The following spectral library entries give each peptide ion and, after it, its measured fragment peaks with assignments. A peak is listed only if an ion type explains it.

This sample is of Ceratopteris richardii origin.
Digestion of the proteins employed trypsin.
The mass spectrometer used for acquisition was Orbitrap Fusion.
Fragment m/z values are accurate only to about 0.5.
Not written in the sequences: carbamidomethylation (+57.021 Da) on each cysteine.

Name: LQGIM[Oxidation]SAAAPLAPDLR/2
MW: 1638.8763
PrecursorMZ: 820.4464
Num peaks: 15
288.2 17 y2
500.4 36 y4
571.3 19 y5
717.4 10 b7
781.5 100 y7
782.5 32 y7 isotope
811.1 57 precursor-H2O++
841.5 10 b9-H2O
852.5 29 y8
859.4 34 b9
923.6 36 y9
994.7 15 y10
1140.6 37 b12
1141.6 15 b12 isotope
1228.7 13 y12
P(correct): 0.98

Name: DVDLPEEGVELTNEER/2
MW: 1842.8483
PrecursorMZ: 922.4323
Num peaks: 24
330.1 16 b3
443.3 16 b4
547.3 11 y4
648.3 30 y5
649.5 7 y5 isotope
692.5 8 y12-H2O++
701.4 69 y12++
757.9 29 y13++
761.4 17 y6
762.4 10 y6 isotope
798.3 14 b7
890.5 36 y7
891.4 14 y7 isotope
913.0 49 precursor-H2O++
954.5 14 b9
1046.6 23 y9
1083.6 12 b10
1084.5 7 b10 isotope
1175.5 14 y10
1196.7 14 b11
1197.6 6 b11 isotope
1297.6 8 b12
1401.6 100 y12
1402.7 40 y12 isotope
P(correct): 0.99